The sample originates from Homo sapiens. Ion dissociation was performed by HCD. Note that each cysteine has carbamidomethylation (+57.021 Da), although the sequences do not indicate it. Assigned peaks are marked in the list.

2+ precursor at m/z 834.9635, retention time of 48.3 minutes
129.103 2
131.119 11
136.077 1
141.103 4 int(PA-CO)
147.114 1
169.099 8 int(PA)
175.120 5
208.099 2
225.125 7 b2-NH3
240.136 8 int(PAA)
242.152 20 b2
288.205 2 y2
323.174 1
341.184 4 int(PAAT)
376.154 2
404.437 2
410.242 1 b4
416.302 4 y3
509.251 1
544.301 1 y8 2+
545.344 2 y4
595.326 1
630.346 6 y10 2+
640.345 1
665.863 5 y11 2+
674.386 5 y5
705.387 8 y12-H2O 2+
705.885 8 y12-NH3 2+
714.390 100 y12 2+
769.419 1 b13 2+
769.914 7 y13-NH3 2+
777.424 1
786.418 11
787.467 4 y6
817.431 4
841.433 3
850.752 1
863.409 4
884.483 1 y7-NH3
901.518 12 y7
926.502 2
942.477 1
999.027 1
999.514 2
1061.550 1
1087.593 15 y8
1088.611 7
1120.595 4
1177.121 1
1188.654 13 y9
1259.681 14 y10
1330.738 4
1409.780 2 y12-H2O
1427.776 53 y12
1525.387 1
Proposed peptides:
1. LQPAATWNLEEKRL, 99%
Modified residues: none
Formula: C75H121N21O22
Theoretical neutral mass: 1667.8995 Da
Protein: F-BAR domain only protein 1 (FCHO1, O14526)
Organism: Homo sapiens
Observed mass: 1667.912 Da